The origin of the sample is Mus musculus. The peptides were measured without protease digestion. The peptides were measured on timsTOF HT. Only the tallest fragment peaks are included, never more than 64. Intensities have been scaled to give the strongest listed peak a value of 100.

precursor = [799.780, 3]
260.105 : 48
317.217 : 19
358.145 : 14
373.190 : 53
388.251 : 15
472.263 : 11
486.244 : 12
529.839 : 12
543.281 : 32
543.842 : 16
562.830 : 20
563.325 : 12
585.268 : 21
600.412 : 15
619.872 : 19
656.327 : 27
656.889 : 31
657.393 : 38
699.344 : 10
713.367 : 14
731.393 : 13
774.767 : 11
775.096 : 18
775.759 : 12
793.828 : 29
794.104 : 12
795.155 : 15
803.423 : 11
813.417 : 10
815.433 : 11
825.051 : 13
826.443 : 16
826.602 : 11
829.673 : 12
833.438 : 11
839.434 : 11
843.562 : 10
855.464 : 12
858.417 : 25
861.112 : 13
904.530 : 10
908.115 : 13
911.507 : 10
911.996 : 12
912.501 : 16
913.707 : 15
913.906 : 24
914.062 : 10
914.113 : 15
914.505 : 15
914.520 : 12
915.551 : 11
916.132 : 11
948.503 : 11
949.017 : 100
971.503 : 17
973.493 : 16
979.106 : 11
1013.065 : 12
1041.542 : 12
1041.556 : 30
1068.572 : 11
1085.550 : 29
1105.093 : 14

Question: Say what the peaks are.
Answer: 949.017 = y17 2+, 373.190 = b3, 260.105 = b2, 657.393 = y12 2+ 13C, 543.281 = b9 2+, 656.889 = y12 2+, 1085.550 = b9, 656.327 = b11 2+, 858.417 = b7, 585.268 = int(PMEIN), 317.217 = y3, 971.503 = b8, 543.842 = y10 2+, 826.443 = y15-NH3 2+, 600.412 = y6, 388.251 = y4, 358.145 = int(PME), 713.367 = int(PEMLNK), 1105.093 = b19 2+, 1013.065 = y18 2+, 794.104 = prec-NH3 3+

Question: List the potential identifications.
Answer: MQLKPMEINPEMLNKVLAKLG (0.99)